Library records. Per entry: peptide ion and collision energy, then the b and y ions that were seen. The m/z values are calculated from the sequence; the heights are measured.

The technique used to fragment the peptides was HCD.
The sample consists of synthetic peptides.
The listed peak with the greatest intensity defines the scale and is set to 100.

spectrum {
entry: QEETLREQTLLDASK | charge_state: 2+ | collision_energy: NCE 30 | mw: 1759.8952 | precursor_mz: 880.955
147.113:47.0 (y1)
234.145:80.0 (y2)
258.108:20.0 (b2)
305.182:100.0 (y3)
420.209:74.0 (y4)
533.293:38.0 (y5)
558.270:20.0 (b9++)
614.812:15.0 (b10++)
646.377:21.0 (y6)
687.883:6.0 (y12++)
728.868:23.0 (b12++)
747.425:15.0 (y7)
752.404:25.0 (y13++)
757.384:5.0 (b6)
816.926:6.0 (y14++)
1014.485:8.0 (b8)
1115.533:18.0 (b9)
1228.617:26.0 (b10)
1341.701:36.0 (b11)
1456.728:59.0 (b12)
1527.765:31.0 (b13)
1614.797:9.0 (b14)
}

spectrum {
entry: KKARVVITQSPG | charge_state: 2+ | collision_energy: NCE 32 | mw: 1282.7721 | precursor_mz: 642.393
173.092:100.0 (y2)
260.124:32.0 (y3)
388.183:2.0 (y4)
398.282:4.0 (b7++)
448.806:3.0 (b8++)
489.230:3.0 (y5)
512.835:19.0 (b9++)
556.351:46.0 (b10++)
604.877:5.0 (b11++)
682.472:6.0 (b6)
795.556:16.0 (b7)
896.604:4.0 (b8)
1024.663:19.0 (b9)
1027.589:3.0 (y10)
1111.695:29.0 (b10)
}

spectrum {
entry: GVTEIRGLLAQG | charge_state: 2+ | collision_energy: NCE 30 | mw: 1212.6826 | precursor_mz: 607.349
157.097:16.0 (b2)
204.098:46.0 (y2)
258.145:12.0 (b3)
275.135:22.0 (y3)
387.187:5.0 (b4)
388.219:5.0 (y4)
470.285:7.0 (b9++)
500.271:4.0 (b5)
505.803:3.0 (b10++)
569.833:4.0 (b11++)
656.373:15.0 (b6)
713.394:3.0 (b7)
714.426:12.0 (y7)
826.478:48.0 (b8)
827.510:26.0 (y8)
939.562:77.0 (b9)
956.552:12.0 (y9)
1010.599:100.0 (b10)
1057.600:22.0 (y10)
}

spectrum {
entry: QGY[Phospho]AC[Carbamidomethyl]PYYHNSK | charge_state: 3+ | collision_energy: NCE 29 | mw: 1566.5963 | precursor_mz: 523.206
147.113:9.0 (y1)
186.087:2.0 (b2)
234.145:8.0 (y2)
243.127:7.0 (y4++)
324.659:10.0 (y5++)
348.188:22.0 (y3)
406.190:6.0 (y6++)
429.117:3.0 (b3)
454.717:100.0 (y7++)
485.247:49.0 (y4)
500.154:28.0 (b4)
534.732:29.0 (y8++)
570.251:9.0 (y9++)
648.310:78.0 (y5)
660.185:18.0 (b5)
691.765:13.0 (y10++)
720.276:7.0 (y11++)
757.237:2.0 (b6)
811.373:31.0 (y6)
908.426:57.0 (y7)
920.301:2.0 (b7)
1068.457:2.0 (y8)
}

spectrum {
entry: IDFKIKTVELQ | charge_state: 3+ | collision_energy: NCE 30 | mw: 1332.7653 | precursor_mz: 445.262
147.076:100.0 (y1)
229.118:48.9 (b2)
260.160:20.2 (y2)
423.758:11.7 (b7++)
479.800:5.3 (y8++)
504.282:13.8 (b4)
537.813:21.3 (b9++)
553.334:11.7 (y9++)
594.355:11.7 (b10++)
610.848:10.6 (y10++)
617.366:14.9 (b5)
745.461:8.5 (b6)
846.508:31.9 (b7)
945.577:4.3 (b8)
1074.619:24.5 (b9)
}

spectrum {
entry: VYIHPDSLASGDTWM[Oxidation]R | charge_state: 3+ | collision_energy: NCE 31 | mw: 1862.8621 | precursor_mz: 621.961
175.119:34.4 (y1)
263.139:26.6 (b2)
305.144:12.5 (y4++)
322.154:26.6 (y2)
376.223:3.1 (b3)
406.701:10.9 (b7++)
434.685:10.9 (y7++)
463.243:6.2 (b8++)
470.203:3.1 (y8++)
508.234:53.1 (y3)
513.282:62.5 (b4)
609.281:75.0 (y4)
676.301:7.8 (y12++)
724.308:45.3 (y5)
744.830:3.1 (y13++)
781.330:78.1 (y6)
812.394:100.0 (b7)
868.362:87.5 (y7)
925.478:68.8 (b8)
939.399:25.0 (y8)
996.515:48.4 (b9)
1083.547:6.2 (b10)
1140.568:3.1 (b11)
1255.595:4.7 (b12)
1351.595:7.8 (y12)
}